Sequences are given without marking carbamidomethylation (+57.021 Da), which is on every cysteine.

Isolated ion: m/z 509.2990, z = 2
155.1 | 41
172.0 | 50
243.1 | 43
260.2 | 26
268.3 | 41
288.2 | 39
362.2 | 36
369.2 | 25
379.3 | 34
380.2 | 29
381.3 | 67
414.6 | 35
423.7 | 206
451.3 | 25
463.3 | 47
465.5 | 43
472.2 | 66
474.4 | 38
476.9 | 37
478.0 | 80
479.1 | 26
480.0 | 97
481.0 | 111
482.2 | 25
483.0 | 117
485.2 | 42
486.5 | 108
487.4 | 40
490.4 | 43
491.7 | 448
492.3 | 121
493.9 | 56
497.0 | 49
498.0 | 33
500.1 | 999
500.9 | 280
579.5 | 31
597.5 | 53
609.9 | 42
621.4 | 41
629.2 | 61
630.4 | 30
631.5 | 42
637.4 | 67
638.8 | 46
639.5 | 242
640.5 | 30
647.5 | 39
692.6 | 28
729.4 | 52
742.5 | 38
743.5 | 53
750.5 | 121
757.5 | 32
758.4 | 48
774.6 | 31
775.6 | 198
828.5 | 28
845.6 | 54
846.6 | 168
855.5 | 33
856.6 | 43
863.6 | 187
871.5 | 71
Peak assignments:
b3: 243.1
y2: 268.3
b4-NH3: 362.2
b4: 379.3
y8++: 481.0
b5-H2O: 490.4
y4-H2O: 492.3
prec-H2O++: 500.1
y5-H2O: 621.4
b6: 637.4
y5: 639.5
y5 isotope: 640.5
b7: 750.5
y6-H2O: 757.5
y6: 775.6
y7-H2O: 828.5
y7: 846.6
b8: 863.6
Rank 1: GNAK[Label:13C(6)15N(2)]EELLK[Label:13C(6)15N(2)]
Confidence: 99%
Elemental formula: C31[13C]12H76N8[15N]4O15; Precursor error: -0.3 ppm; Intensity explained: 46%; Bond coverage: 7 of 8; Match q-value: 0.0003; Protein: Universal stress protein family protein (NWMN_1600, A0A0H3K8R0); Location: 85-93; Protein's organism: Staphylococcus aureus

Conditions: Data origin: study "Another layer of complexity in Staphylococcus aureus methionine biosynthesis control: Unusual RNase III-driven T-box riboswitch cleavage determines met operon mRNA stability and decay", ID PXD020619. Sample from Staphylococcus aureus subsp. aureus str. Newman. The digesting enzyme was trypsin. Fragmentation = CID. Fragment tolerance: 0.5 m/z.